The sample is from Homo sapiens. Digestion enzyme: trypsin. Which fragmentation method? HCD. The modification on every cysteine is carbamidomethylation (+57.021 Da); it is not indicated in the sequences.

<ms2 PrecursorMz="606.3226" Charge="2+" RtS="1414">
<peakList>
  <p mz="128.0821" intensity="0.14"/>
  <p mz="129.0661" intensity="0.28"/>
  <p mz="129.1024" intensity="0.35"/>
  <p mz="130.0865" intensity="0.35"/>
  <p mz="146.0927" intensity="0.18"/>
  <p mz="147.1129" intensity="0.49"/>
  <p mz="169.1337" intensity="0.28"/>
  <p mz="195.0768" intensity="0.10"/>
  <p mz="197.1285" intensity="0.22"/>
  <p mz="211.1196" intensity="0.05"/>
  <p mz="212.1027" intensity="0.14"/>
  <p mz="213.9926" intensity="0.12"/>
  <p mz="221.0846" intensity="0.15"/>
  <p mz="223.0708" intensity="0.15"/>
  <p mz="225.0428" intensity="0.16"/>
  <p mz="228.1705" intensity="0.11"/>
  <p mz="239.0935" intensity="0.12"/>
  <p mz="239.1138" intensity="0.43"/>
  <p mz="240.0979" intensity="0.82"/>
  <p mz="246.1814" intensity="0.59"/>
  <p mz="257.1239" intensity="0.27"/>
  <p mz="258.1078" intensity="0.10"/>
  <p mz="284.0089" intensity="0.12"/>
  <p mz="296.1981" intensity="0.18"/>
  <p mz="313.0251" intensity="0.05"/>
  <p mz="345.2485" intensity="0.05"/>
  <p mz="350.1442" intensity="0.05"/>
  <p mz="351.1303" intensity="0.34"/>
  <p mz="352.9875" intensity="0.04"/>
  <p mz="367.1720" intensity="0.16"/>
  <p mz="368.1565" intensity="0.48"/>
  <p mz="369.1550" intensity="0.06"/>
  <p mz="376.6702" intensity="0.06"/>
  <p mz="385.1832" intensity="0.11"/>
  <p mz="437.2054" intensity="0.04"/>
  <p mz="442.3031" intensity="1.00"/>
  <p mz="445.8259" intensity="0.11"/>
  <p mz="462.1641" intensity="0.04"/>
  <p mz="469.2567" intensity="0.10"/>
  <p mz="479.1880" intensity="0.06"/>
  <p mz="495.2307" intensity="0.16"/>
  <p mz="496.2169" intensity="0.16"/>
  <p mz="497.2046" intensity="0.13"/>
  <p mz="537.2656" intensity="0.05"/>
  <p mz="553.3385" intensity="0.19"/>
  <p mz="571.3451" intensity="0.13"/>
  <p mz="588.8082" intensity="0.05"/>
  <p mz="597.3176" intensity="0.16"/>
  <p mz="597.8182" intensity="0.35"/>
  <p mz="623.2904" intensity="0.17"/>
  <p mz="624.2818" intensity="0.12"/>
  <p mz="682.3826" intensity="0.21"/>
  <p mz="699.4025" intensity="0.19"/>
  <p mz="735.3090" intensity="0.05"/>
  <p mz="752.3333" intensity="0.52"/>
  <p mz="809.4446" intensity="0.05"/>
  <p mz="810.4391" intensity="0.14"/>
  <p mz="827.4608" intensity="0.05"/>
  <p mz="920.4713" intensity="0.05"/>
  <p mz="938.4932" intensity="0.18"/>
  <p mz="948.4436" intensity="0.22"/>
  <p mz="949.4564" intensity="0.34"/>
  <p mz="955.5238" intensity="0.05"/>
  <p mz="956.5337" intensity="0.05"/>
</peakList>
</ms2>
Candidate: QQQQQEPVVK
Est. probability: 0.99
Formula: C51H86N16O18
Calculated monoisotopic mass: 1210.6306 Da
Share of listed intensity explained: 70%
Cleavages seen: 8 of 9
From protein: Nuclear receptor ROR-gamma (RORC, P51449)
Organism: Homo sapiens
Neutral mass: 1210.631 Da
Residues whose order the peaks leave open: none
Peak labels:
129.1024	y1-H2O
130.0865	y1-NH3
147.1129	y1
169.1337	internal PV-CO
197.1285	internal PV
228.1705	y2-H2O
239.1138	b2-H2O
240.0979	b2-NH3
246.1814	y2
257.1239	b2
258.1078	internal QE
296.1981	internal PVV
345.2485	y3
367.1720	b3-H2O
368.1565	b3-NH3
385.1832	b3
442.3031	y4
469.2567	y8-H2O²⁺
495.2307	b4-H2O
496.2169	b4-NH3
553.3385	y5-H2O
571.3451	y5
597.3176	precursor-H2O²⁺
623.2904	b5-H2O
682.3826	y6-NH3
699.4025	y6
752.3333	b6-H2O
809.4446	y7-H2O
810.4391	y7-NH3
827.4608	y7
938.4932	y8-NH3
948.4436	b8-H2O
955.5238	y8
956.5337	y8 isotope